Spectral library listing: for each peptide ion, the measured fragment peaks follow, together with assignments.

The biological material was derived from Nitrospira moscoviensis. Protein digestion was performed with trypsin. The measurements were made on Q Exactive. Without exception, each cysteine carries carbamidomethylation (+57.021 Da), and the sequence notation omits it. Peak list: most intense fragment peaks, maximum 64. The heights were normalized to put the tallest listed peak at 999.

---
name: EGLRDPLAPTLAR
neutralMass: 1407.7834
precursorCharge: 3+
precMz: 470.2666
Mz: [102.055,110.071,115.087,120.081,129.102,130.086,136.075,143.118,147.112,152.107,157.133,159.076,171.112,175.118,185.128,187.143,195.112,197.127,199.107,205.097,215.139,223.107,246.155,279.172,283.143,312.047,350.191,359.241,368.686,377.216,378.077,385.253,391.690,392.734,396.700,400.714,405.707,406.732,414.712,448.747,456.250,457.256,460.289,513.309,532.320,553.270,557.337,571.281,588.307,600.305,619.356,628.371,650.322,699.375,716.404,752.409,753.420,763.399,782.408,800.419,810.398,824.444,828.417,842.433]
I: [137,34,61,124,214,42,268,99,68,40,189,37,97,168,66,51,76,126,50,94,85,58,68,94,34,42,74,48,50,72,62,52,74,36,112,95,999,40,362,47,49,267,115,49,63,85,239,349,283,97,105,44,34,251,42,83,195,38,64,46,64,39,204,47]
ion: ["a1",null,null,null,null,null,null,null,null,null,null,"a2",null,"y1",null,null,null,null,null,null,null,null,"y2","y5^2",null,null,null,"y3",null,null,null,null,null,null,null,null,null,null,null,null,"b4",null,"y4",null,null,"b5-18","y5","b5",null,null,null,"y6","b6-18",null,null,null,null,"b7-18",null,null,null,null,null,null]
Posterior probability: 0.99